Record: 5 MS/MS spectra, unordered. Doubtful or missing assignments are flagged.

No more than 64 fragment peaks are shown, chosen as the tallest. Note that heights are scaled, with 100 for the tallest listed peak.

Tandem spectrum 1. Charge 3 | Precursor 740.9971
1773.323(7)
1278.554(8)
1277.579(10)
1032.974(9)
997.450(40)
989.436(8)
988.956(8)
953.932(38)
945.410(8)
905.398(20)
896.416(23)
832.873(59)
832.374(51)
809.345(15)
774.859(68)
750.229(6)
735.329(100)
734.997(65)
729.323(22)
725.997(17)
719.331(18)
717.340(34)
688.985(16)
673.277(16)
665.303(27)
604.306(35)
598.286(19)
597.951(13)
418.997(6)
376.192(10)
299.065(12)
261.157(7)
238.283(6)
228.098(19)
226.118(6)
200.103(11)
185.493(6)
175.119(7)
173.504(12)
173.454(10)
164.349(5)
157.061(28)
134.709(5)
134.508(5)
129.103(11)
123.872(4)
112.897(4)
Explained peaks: 175.119 is y1, 376.192 is y3, 604.306 is y5, 719.331 is y6, 905.398 is y8, 1277.579 is y11, 717.340 is y12++, 774.859 is y13++, 832.374 is y14++, 896.416 is y15++, 953.932 is y16++, 997.450 is y17++, 665.303 is y17+++, 1032.974 is y18++, 688.985 is y18+++, 157.061 is b1, 228.098 is b2, 673.277 is b6, 809.345 is b14++, 945.410 is y16-NH3++, 200.103 is a2, 734.997 is p-H2O+++, 735.329 is p-NH3+++, 832.873 is y14++ isotope
Putative IDs:
1. (+27.99)-QASDKDDRPFQGEDVENSR - 90%
Theoretical neutral mass: 2219.9679 Da | Share of listed intensity explained: 78%

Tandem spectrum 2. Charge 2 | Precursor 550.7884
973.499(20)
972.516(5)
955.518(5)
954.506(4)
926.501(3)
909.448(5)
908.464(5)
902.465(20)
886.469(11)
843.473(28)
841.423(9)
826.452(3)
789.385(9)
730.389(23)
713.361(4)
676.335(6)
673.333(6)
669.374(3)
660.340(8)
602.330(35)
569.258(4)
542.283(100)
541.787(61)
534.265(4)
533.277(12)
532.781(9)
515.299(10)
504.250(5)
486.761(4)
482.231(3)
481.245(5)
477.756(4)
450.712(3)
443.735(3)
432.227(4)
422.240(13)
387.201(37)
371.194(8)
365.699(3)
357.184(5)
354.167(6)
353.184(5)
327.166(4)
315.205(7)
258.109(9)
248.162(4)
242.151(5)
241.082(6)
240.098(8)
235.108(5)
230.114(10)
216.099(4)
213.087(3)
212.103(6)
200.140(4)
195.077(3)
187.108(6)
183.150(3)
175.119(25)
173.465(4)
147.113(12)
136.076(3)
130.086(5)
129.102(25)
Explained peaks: 175.119 is y1, 387.201 is y3, 515.299 is y4, 602.330 is y5, 730.389 is y6, 365.699 is y6++, 843.473 is y7, 422.240 is y7++, 972.516 is y8, 486.761 is y8++, 258.109 is b2, 371.194 is b3, 713.361 is y6-NH3, 357.184 is y6-NH3++, 826.452 is y7-NH3, 954.506 is y8-H2O, 477.756 is y8-H2O++, 240.098 is b2-H2O, 241.082 is b2-NH3, 353.184 is b3-H2O, 354.167 is b3-NH3, 481.245 is b4-H2O, 482.231 is b4-NH3, 569.258 is b5-NH3, 230.114 is a2, 541.787 is p-H2O++, 542.283 is p-NH3++, 213.087 is internal-PD, 216.099 is internal-QS, 242.151 is internal-LQ
Putative IDs:
1. QELQSKPDR - 99%
Theoretical neutral mass: 1099.5622 Da | Share of listed intensity explained: 65%

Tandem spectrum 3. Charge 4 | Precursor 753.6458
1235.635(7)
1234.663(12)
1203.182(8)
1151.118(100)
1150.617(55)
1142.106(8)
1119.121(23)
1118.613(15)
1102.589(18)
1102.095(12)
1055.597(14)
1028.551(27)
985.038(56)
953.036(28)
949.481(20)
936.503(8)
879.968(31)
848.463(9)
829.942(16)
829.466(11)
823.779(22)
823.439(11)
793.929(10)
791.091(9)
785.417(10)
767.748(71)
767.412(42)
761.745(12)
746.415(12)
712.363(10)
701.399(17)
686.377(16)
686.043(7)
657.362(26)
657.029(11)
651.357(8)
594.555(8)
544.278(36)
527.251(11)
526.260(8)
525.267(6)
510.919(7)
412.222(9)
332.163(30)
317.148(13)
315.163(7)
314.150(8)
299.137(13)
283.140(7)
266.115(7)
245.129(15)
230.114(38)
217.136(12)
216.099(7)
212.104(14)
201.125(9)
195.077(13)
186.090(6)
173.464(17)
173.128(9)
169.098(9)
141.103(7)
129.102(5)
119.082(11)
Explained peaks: 701.399 is y6, 1055.597 is y9, 793.929 is y13++, 879.968 is y15++, 936.503 is y16++, 985.038 is y17++, 657.029 is y17+++, 1028.551 is y18++, 686.043 is y18+++, 1102.095 is y19++, 1150.617 is y20++, 767.412 is y20+++, 791.091 is y21+++, 1234.663 is y22++, 823.439 is y22+++, 230.114 is b2, 317.148 is b3, 544.278 is b5, 712.363 is b7, 657.362 is y11-NH3++, 785.417 is y13-NH3++, 953.036 is y17-CH4SO++, 1118.613 is y20-CH4SO++, 1142.106 is y20-NH3++, 212.104 is b2-H2O, 299.137 is b3-H2O, 412.222 is b4-H2O, 526.260 is b5-H2O, 527.251 is b5-NH3, 1235.635 is b12-H2O, 141.103 is internal-PA-CO, 169.098 is internal-PA, 173.128 is internal-SL-CO, 201.125 is internal-SL, 216.099 is internal-QS, 217.136 is internal-PF-CO, 245.129 is internal-PF, 283.140 is internal-NPA, 314.150 is internal-PFS-H2O, 332.163 is internal-PFS, 686.377 is y18+++ isotope, 767.748 is y20+++ isotope, 823.779 is y22+++ isotope, 1102.589 is y19++ isotope, 1119.121 is y20-CH4SO++ isotope, 1151.118 is y20++ isotope
Putative IDs:
1. TQSLNPAPFSPLTAQQM(+15.99)KPEKPSTLQR - 99%
Theoretical neutral mass: 3010.5546 Da | Share of listed intensity explained: 84%

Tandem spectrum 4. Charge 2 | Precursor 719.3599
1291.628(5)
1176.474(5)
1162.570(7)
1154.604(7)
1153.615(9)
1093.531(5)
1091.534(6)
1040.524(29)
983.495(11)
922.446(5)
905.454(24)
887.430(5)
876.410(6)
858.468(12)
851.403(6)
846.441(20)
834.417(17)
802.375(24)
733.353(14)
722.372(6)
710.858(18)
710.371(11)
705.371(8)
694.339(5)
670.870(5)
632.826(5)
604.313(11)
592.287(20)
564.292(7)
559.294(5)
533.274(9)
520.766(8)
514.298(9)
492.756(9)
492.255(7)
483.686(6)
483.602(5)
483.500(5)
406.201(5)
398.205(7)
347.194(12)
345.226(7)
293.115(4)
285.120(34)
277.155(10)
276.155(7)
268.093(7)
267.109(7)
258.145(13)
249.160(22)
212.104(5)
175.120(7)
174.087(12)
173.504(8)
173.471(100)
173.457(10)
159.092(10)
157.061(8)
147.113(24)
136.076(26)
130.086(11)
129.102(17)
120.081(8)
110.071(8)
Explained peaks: 147.113 is y1, 276.155 is y2, 347.194 is y3, 533.274 is y4, 604.313 is y5, 733.353 is y6, 846.441 is y7, 983.495 is y8, 492.255 is y8++, 1040.524 is y9, 520.766 is y9++, 1153.615 is y10, 157.061 is b1, 285.120 is b2, 398.205 is b3, 592.287 is b5, 705.371 is b6, 834.417 is b7, 905.454 is b8, 1091.534 is b9, 1162.570 is b10, 1291.628 is b11, 129.102 is y1-H2O, 130.086 is y1-NH3, 258.145 is y2-H2O, 632.826 is y11-NH3++, 267.109 is b2-H2O, 268.093 is b2-NH3, 564.292 is a5, 710.858 is p-NH3++, 110.071 is Imm-H, 159.092 is Imm-W
Putative IDs:
1. (+27.99)-QQLGHIEAWAEK - 90%
Theoretical neutral mass: 1436.7048 Da | Share of listed intensity explained: 52%

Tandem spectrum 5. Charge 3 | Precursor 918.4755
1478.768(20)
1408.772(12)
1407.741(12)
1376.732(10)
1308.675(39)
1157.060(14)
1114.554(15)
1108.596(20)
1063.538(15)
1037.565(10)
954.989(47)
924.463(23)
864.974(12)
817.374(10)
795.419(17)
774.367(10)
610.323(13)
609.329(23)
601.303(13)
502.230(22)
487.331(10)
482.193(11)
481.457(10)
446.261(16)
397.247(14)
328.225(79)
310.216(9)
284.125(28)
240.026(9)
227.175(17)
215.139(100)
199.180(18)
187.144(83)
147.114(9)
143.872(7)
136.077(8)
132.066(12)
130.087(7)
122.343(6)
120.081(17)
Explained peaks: 147.114 is y1, 446.261 is y4, 609.329 is y5, 795.419 is y6, 924.463 is y7, 1037.565 is y8, 1108.596 is y9, 1308.675 is y11, 1407.741 is y12, 1478.768 is y13, 954.989 is y17++, 1157.060 is y21++, 215.139 is b2, 328.225 is b3, 130.087 is y1-NH3, 610.323 is y10-H2O++, 310.216 is b3-H2O, 187.144 is a2, 199.180 is internal-IL-CO, 227.175 is internal-IL, 284.125 is internal-DPA, 502.230 is internal-PADFA, 601.303 is internal-PADFAV, 120.081 is Imm-F, 136.077 is Imm-Y
Putative IDs:
1. TILLSTTDPADFAVAEALEK(+58.01)YGLEK - 75%
2. none of these - 25%

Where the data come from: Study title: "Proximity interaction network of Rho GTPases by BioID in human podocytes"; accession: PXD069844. Sample: Homo sapiens. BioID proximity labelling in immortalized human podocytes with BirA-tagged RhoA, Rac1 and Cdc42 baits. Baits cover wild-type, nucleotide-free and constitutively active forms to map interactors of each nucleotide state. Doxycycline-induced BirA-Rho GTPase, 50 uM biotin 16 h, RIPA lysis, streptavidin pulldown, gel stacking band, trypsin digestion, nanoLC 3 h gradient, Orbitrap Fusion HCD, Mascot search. Peptides were produced with trypsin as the protease. Instrument = Orbitrap Fusion.